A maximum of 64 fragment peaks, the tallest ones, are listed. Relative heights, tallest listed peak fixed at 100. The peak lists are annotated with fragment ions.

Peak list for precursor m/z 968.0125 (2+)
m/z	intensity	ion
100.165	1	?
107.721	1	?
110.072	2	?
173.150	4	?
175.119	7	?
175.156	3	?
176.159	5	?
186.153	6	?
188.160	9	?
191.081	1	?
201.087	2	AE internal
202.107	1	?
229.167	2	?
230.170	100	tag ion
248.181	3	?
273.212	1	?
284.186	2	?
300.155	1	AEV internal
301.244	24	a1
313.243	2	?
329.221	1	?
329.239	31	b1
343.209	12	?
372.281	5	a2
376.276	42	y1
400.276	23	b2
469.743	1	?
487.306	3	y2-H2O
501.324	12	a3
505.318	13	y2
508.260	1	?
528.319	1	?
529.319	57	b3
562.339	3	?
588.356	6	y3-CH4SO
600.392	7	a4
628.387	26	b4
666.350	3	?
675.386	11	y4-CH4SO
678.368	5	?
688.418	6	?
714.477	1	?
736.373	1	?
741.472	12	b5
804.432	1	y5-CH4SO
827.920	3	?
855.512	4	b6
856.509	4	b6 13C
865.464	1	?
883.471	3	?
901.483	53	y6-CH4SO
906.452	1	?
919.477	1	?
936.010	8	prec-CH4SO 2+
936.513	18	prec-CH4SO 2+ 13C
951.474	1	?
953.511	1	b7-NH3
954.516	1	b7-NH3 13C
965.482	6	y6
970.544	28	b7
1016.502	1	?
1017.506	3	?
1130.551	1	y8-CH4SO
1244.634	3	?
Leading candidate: (tmt)-VAEVLNDPESM(ox)EK(tmt)
Probability correct: 99%
Not ruled out: none
Mods: a TMT 6/10/11-plex tag on the N-terminus, oxidation on M11 and a TMT 6/10/11-plex tag on K13 | Chemical formula: C77[13C]8H141N17[15N]2O29S | Calculated mass: 1934.0072 Da | Explained intensity: 83% | Bond coverage: 9 of 12 | Source protein: Kinesin light chain 1 (Klc1, O88447) | Location: 505-517 | Protein's organism: Mus musculus | Precursor neutral mass: 1934.010 Da

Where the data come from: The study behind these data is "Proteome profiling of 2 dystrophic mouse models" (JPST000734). Species sampled: Mus musculus. The protease here was trypsin. Run on Q Exactive, fragmented with HCD.